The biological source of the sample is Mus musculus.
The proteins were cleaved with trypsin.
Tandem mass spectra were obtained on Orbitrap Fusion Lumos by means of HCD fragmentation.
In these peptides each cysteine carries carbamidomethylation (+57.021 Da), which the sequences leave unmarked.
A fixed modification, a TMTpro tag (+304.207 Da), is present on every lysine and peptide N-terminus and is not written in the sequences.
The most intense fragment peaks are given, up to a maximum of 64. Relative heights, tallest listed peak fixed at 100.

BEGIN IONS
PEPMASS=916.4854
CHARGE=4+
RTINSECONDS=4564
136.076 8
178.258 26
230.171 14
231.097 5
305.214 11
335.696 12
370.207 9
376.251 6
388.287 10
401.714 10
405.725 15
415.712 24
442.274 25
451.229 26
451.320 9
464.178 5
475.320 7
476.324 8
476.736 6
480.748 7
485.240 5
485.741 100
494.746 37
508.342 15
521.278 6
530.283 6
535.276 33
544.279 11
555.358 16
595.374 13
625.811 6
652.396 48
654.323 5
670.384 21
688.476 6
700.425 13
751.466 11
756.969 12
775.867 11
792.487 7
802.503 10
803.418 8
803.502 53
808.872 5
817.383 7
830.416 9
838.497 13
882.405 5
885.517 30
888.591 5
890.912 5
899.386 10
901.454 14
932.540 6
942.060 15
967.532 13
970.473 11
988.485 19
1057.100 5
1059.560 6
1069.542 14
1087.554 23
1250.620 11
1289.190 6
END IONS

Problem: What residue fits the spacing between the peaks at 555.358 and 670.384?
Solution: Gap 115.026: aspartate (D), residue mass 115.027.

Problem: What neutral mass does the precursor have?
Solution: First m/z − 1.00728, then × 4: 3661.912 Da.

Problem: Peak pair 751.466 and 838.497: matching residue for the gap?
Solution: The gap comes to 87.031. The residue that fits is serine (S), residue mass 87.032.

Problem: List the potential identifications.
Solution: HIDCASVYGNETEIGEALKESVGSGK
P(correct): 0.99

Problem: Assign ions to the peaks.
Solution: 136.076 Y immonium; 231.097 internal ET; 305.214 whole tag; 335.696 b3++; 415.712 b4++; 442.274 b1; 451.229 b5++; 451.320 y1; 464.178 internal YGNE; 485.741 b6-H2O++; 494.746 b6++; 508.342 y2; 535.276 b7-H2O++; 544.279 b7++; 555.358 b2; 595.374 y3; 625.811 b8++; 652.396 y4; 654.323 b9++; 670.384 b3; 700.425 y8++; 751.466 y5; 756.969 y9++; 775.867 b11++; 792.487 y10++; 817.383 b12-H2O++; 830.416 b4; 838.497 y6; 882.405 b13-NH3++; 885.517 y12++; 890.912 b13++; 901.454 b5; 942.060 y13++; 967.532 y7; 970.473 b6-H2O; 988.485 b6; 1057.100 y15++; 1059.560 a7; 1069.542 b7-H2O; 1087.554 b7; 1250.620 b8

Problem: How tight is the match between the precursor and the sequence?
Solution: We calculate m/z 916.4843, so the error is +1.2 ppm.

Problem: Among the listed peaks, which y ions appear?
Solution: y1, y2, y3, y4, y5, y6, y7, y8, y9, y10, y12, y13 and y15.

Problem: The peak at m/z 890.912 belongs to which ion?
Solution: m/z 890.912 is identified as b13++, representing the first 13 residues (HIDCASVYGNETE), charge 2+.

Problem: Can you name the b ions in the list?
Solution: b1, b2, b3, b4, b5, b6, b7, b8, b9, b11 and b13.